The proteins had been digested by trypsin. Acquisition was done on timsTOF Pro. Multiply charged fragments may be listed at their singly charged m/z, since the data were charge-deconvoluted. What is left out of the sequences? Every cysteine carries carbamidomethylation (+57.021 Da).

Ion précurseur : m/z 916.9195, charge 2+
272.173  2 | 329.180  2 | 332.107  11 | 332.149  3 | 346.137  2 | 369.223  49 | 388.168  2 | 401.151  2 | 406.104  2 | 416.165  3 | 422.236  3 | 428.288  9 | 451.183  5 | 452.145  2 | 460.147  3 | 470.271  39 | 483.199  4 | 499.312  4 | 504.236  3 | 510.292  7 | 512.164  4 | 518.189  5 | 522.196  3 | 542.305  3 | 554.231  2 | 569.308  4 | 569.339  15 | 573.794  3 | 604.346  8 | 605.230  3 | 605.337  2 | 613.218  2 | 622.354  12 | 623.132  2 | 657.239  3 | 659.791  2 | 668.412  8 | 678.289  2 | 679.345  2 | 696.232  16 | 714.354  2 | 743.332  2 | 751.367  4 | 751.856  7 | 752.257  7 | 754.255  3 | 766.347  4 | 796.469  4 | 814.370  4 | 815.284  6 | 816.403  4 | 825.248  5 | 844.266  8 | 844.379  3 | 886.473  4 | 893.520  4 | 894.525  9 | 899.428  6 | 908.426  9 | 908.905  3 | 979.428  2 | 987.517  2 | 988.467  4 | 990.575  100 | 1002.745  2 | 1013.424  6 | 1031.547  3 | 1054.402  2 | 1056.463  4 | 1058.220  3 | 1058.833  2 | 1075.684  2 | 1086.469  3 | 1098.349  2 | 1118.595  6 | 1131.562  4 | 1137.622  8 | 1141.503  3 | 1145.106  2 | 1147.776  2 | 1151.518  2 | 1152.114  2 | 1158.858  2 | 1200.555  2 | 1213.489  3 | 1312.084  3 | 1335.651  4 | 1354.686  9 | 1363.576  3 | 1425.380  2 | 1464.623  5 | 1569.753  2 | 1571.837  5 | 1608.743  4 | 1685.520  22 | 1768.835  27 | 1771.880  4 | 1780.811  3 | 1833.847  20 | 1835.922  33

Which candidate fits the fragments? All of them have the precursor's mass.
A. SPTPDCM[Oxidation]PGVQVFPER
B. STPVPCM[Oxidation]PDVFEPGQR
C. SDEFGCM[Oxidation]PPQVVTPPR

Answer: C

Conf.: 0.99
Annotation:
990.58,y9
369.22,y3
470.27,y4
696.23,b6
569.34,y5
622.35,internal-PPQVVT
332.11,b3
1354.69,y12
1137.62,y10
668.41,y6
825.25,b7-H2O
518.19,b5-H2O
1464.62,b13
893.52,y8
796.47,y7
751.37,y13(2+)
569.31,y10(2+)
512.16,internal-FGCM[Oxidation]
1363.58,b12
272.17,y2